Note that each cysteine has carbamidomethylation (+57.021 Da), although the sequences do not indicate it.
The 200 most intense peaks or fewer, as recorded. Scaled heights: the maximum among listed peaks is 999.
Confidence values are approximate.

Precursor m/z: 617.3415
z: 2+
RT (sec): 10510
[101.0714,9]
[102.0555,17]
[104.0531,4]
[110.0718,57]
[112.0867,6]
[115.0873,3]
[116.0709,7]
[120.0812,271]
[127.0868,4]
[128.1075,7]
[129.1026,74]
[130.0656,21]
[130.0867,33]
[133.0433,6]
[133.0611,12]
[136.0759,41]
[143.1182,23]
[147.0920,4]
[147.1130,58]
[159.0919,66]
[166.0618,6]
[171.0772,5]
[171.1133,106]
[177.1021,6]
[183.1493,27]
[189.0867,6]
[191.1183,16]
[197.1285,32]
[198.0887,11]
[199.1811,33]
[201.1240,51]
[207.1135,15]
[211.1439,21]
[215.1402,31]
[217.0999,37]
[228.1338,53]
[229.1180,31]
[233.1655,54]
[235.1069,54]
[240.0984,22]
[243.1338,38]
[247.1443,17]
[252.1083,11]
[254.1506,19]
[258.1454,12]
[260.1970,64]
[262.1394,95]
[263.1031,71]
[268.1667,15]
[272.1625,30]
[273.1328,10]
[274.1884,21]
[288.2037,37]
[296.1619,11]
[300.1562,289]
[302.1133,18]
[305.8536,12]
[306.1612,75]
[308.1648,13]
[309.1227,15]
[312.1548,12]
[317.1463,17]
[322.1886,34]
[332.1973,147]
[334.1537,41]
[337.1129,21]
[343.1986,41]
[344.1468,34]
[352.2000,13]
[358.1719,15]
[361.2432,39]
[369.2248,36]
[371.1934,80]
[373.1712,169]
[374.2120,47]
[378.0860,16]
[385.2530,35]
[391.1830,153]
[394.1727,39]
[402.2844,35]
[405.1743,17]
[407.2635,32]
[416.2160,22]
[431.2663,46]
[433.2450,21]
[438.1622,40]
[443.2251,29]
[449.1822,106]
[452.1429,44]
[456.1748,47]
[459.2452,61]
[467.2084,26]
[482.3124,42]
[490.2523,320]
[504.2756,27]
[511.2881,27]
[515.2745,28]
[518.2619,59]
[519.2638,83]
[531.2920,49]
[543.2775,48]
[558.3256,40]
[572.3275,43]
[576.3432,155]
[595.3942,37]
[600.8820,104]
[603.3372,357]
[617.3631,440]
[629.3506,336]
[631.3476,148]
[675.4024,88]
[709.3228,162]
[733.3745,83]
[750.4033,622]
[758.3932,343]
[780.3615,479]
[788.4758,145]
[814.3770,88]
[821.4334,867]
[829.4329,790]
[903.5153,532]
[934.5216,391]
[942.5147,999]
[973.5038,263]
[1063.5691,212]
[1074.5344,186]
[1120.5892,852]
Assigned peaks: 821.4334: y7 | 1120.5892: y10 | 750.4033: y6 | 934.5216: y8 | 603.3372: y5 | 490.2523: y4 | 300.1562: b3 | 120.0812: Imm-F | 1063.5691: y9 | 373.1712: y3-H2O | 391.1830: y3 | 631.3476: b6 | 332.1973: int(LAF) | 171.1133: b2 | 262.1394: y2 | 733.3745: y6-NH3 | 371.1934: int(GELA) | 129.1026: y1-H2O | 147.1130: y1 | 201.1240: int(VE-CO) | 431.2663: int(AFLV) | 243.1338: int(EL) | 344.1468: int(VED) | 130.0867: y1-NH3 | 229.1180: int(VE) | 215.1402: int(EL-CO) | 272.1625: a3 | 143.1182: a2 | 102.0555: Imm-E
Candidates, best first:
- IGELAFLVEDK (firm)
Mods: none; Theoretical neutral mass: 1232.6653 Da; Explained intensity: 43%; Backbone bonds with an ion: 10 of 10; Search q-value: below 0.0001; Neutral mass: 1232.668 Da

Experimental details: The study's record names Homo sapiens and Toxoplasma gondii RH. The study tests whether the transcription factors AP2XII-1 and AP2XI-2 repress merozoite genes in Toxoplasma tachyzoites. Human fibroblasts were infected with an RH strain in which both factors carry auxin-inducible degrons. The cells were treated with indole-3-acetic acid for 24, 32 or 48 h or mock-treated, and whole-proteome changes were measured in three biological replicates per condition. The sample: strain: RH AP2XII-1 mAID / AP2XI-2 mAID; material: infected human foreskin fibroblast cells; genotype: AP2XII-1 and AP2XI-2 conditional double knockdown (auxin-inducible degron); treatment: indole-3-acetic acid (AP2 depletion); time: 48 h; medium: DMEM with 10% fetal bovine serum. The peptides result from digestion with trypsin. For these measurements the instrument was Q Exactive HF.